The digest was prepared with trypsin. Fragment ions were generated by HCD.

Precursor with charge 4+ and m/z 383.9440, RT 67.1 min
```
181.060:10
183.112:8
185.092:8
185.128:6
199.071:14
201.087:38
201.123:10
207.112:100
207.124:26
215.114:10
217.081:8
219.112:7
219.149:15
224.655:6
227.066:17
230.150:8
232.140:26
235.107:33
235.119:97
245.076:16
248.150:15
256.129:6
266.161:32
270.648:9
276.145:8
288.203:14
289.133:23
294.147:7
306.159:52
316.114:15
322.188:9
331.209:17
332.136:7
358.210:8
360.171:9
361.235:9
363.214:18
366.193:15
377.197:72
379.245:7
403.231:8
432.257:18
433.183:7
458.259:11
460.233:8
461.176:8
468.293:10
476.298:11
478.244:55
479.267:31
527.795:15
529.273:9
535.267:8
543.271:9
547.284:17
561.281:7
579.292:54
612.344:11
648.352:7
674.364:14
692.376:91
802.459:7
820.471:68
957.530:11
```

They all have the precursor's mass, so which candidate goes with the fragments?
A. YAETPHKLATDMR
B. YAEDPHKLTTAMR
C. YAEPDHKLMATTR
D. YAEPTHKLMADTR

Answer: B
The number of matched b and y ions is 2 for A, 10 for B, 6 for C and 1 for D.

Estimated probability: 0.99
Ion assignments: 207.112 -> a2; 235.119 -> int(PH); 692.376 -> y6; 377.197 -> y3; 820.471 -> y7; 478.244 -> y4; 579.292 -> y5; 306.159 -> y2; 201.087 -> int(AE); 235.107 -> b2; 266.161 -> int(HK); 479.267 -> y8²⁺; 207.124 -> int(PH-CO); 289.133 -> y2-NH3; 363.214 -> int(PHK); 227.066 -> int(ED-H2O); 245.076 -> int(ED); 316.114 -> int(AED); 527.795 -> y9²⁺; 674.364 -> y6-H2O; 476.298 -> int(PHKL); 957.530 -> y8; 360.171 -> y3-NH3; 460.233 -> y4-H2O; 217.081 -> int(ED-CO); 802.459 -> y7-H2O; 561.281 -> y5-H2O; 379.245 -> int(HKL)